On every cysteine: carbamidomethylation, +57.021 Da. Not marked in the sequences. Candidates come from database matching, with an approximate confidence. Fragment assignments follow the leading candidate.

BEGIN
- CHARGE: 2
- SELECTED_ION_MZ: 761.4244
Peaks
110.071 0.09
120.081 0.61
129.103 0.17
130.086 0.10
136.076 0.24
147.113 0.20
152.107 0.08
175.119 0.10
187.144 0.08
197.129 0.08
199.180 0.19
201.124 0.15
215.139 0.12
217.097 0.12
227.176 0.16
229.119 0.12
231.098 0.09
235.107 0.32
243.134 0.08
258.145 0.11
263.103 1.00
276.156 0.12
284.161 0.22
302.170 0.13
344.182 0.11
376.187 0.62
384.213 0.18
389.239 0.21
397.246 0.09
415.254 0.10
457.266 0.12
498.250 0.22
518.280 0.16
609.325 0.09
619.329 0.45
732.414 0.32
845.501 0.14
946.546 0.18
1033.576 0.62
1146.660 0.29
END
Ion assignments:
147.113	y1 +K
276.156	y2 +E
389.239	y3 +L
518.280	y4 +E
619.329	y5 +T
732.414	y6 +I
845.501	y7 +I
946.546	y8 +T
1033.576	y9 +S
1146.660	y10 +L
263.103	b2 +FD
376.187	b3 +I
129.103	y1-H2O
130.086	y1-NH3
258.145	y2-H2O
235.107	a2
187.144	internal TI-CO
197.129	internal TI-H2O
199.180	internal IL-CO
201.124	internal LS
215.139	internal TI
227.176	internal IL
229.119	internal DI
231.098	internal TE
243.134	internal EL
284.161	internal LST-H2O
302.170	internal LST
344.182	internal ITE
415.254	internal ILST
457.266	internal IITE
120.081	Imm-F
Best match: FDILSTIITELEK
Match confidence: firm, 99%
Modified residues: none | Elemental formula: C70H116N14O23 | Monoisotopic mass: 1520.8338 Da | Mass error: +0.3 ppm | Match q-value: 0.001 | Measured neutral mass: 1520.834 Da | Stretches of unproven order: F1-D2

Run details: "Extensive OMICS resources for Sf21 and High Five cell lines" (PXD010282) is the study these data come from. Species listed for the study: Spodoptera frugiperda and Trichoplusia ni. Conditions of this sample: strain: Sf21; material: cells; extract: tryptic peptides, high pH reversed-phase prefractionated; method: MaxQuant Andromeda peak list, HCD FTMS. Digestion: trypsin. Fragment peaks have been charge-reduced to 1+ wherever their charge could be determined.